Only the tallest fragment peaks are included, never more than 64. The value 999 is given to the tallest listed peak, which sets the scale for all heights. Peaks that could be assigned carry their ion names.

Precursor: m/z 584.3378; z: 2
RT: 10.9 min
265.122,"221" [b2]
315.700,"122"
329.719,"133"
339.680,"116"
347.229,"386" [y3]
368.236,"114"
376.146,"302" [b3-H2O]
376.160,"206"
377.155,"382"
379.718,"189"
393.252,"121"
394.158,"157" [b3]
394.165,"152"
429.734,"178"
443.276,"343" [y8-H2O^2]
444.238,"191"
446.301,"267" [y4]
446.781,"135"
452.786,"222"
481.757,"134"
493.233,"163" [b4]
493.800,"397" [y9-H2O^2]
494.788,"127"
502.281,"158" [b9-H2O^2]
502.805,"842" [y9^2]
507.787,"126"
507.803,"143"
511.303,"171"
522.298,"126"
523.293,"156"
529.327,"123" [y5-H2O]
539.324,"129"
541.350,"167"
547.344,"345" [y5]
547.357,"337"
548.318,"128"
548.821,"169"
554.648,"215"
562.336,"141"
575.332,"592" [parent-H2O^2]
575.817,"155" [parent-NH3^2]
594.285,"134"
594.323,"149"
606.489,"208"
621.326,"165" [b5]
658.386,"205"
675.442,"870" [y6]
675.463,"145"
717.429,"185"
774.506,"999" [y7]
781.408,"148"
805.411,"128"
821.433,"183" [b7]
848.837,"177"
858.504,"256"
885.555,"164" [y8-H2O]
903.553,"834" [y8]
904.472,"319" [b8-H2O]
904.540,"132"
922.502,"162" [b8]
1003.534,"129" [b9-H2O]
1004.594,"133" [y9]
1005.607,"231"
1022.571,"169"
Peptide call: YTEVKTVTVK
Reliability: firm, 99%
PTMs: none
Molecular formula: C53H90N12O17
Calculated mass: 1166.6547 Da
From protein: Aldehyde dehydrogenase, mitochondrial (Aldh2, P47738)
Measured neutral mass: 1166.661 Da
Residues the ladder does not order: V9-K10

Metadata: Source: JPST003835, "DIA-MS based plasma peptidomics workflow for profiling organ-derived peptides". Derived from Mus musculus. Endogenous peptide extraction from mouse plasma (6 µL equivalent) and organs (400 µg equivalent); timsTOF HT LC-MS with DDA and DIA acquisition; some liver DDA runs compare precursor charge ranges 1-5 and 2-5. The sample: material: liver; extract: endogenous peptide extract. The peptides were measured without protease digestion. Acquisition instrument: timsTOF HT.